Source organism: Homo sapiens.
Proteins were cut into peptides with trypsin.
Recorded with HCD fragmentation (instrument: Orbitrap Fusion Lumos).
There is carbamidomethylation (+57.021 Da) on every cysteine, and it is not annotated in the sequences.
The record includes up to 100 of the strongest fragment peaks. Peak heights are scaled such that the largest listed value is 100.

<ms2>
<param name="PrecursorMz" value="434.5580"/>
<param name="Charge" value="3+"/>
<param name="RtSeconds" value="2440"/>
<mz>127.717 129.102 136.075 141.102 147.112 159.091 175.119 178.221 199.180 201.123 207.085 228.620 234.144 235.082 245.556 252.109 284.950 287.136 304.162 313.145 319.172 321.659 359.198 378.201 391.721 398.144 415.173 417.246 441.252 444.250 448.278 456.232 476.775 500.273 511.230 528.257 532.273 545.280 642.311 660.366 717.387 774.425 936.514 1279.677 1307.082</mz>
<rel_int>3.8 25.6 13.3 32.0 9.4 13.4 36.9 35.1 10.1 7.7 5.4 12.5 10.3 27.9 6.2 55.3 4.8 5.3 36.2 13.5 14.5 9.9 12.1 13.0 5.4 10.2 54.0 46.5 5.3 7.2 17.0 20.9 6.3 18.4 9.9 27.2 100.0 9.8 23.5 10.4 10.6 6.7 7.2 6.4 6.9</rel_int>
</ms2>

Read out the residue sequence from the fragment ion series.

With a charge of 3+, the precursor at m/z 434.5580 amounts to 1300.652 Da as a neutral molecule.

Here is the y series, read from the C-terminus and starting from water plus a proton (19.018):
y1 175.119: +156.101 = R
y2 304.162: +129.043 = E
y3 417.246: +113.084 = L/I
y4 532.273: +115.027 = D
Whole peptide (MH+) minus the last y ion: 769.39 = an unresolved gap

b ions read from the N-terminal end; the starting point is a proton (1.007):
b2 252.109: +251.102 = a gap, perhaps H + N
b3 415.173: +163.064 = Y
b4 528.257: +113.084 = L/I

The complement of y 532.273 lies 242.14 from b 528.257: a gap, perhaps E + L/I, or K + N

These steps get as far as [gap 251.102]YL[gap 242.14]DLER, leaving the gaps open. Any L could be I.

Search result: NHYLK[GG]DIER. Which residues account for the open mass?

251.102: NH, 251.102 by calculation
242.14: K[GG], 242.138 by calculation
The whole peptide comes to 1300.652 Da, against 1300.652 measured.

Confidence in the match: high, 99%
Annotation: y1 (175.119), y2 (304.162), y3 (417.246), y4 (532.273), y6++ (444.250), b2 (252.109), b3 (415.173), b4 (528.257), y2-NH3 (287.136), b2-NH3 (235.082), b3-NH3 (398.144), b4-NH3 (511.230), immonium Y (136.075)